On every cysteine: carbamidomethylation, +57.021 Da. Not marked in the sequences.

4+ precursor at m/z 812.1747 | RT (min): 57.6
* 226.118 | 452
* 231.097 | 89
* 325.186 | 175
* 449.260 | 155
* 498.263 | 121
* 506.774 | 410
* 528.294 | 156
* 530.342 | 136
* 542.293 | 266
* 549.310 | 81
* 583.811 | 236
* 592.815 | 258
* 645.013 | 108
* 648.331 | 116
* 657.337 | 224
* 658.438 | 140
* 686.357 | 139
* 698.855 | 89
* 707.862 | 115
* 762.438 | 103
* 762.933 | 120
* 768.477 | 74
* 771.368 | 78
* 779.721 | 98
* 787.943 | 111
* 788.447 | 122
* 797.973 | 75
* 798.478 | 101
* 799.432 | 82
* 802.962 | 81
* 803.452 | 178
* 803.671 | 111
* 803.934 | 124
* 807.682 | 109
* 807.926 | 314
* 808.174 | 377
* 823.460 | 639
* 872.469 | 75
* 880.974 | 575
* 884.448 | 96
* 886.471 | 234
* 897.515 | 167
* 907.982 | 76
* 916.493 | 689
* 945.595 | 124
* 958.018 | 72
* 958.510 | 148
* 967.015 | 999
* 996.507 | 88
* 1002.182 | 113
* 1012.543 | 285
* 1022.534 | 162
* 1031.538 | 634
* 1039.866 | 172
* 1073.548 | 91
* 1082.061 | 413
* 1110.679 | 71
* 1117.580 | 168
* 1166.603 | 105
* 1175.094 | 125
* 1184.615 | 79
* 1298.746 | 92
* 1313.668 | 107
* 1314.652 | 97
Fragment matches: TE internal (231.097), b7++ (449.260), b8-NH3++ (498.263), b8++ (506.774), y4 (530.342), b9++ (542.293), y14+++ (549.310), b10-H2O++ (583.811), b10++ (592.815), y17+++ (645.013), b11-H2O++ (648.331), b11++ (657.337), y5 (658.438), b12-H2O++ (698.855), b12++ (707.862), b6 (768.477), y13++ (787.943), y13++ 13C (788.447), prec-H2O++++ (807.682), prec-NH3++++ (807.926), prec-NH3++++ 13C (808.174), y14++ (823.460), y15-NH3++ (872.469), y15++ (880.974), b7 (897.515), y16-NH3++ (907.982), y16++ (916.493), y17-H2O++ (958.018), y17-NH3++ (958.510), y17++ (967.015), y26+++ (1002.182), b8 (1012.543), y18-H2O++ (1022.534), y18++ (1031.538), y27+++ (1039.866), y19-NH3++ (1073.548), y19++ (1082.061), y20++ (1117.580), y21++ (1175.094), b10 (1184.615), b11 (1313.668)
Potential peptides:
- KLQRELEDATETADAMNREVSSLKNKLR [99%]
Calculated mass: 3244.6834 Da | Matched intensity: 76% | Backbone bonds with an ion: 14 of 27 | Source protein: Myosin-9 (MYH9, P35579) | Protein positions: 1895-1922 | Taxon: Homo sapiens | Precursor neutral mass: 3244.670 Da

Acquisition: In terms of species, the sample is from Homo sapiens. The sample: clinical group: rheumatoid arthritis; material: CD14+ monocytes; method: LC-MS/MS Q Exactive. Protein digestion was performed with trypsin. These are HCD spectra.